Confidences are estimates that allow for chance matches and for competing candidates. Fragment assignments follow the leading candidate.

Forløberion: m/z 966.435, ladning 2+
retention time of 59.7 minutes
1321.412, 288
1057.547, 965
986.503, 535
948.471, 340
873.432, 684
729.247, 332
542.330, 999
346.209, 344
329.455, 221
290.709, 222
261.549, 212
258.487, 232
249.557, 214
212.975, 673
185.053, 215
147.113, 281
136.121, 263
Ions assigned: 147.11 y1, 346.21 y3, 542.33 y5, 729.25 b7-H2O, 873.43 y8, 1057.55 y10
Top candidate: DGDEGSWQALSEDPVAQK
Match confidence: fairly confident, 90%
PTMs: none; Formula: C81H122N22O33; Matched intensity: 51%; Bonds covered: 5 of 17; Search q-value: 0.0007; Neutral mass: 1930.855 Da; Order not shown by the fragments: D1-Q8, A9-L10, S11-D13, P14-V15, A16-Q17

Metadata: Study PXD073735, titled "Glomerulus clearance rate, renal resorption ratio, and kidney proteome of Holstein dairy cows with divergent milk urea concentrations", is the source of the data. This sample is of Bos taurus origin. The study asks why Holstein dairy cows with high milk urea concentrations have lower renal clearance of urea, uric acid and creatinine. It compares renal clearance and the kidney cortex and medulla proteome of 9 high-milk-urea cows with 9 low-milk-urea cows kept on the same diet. The sample: strain: German Holstein; material: kidney cortex and medulla; medium: total mixed ration, 15% crude protein. Cleavage enzyme: trypsin. Instrument | Q Exactive HF.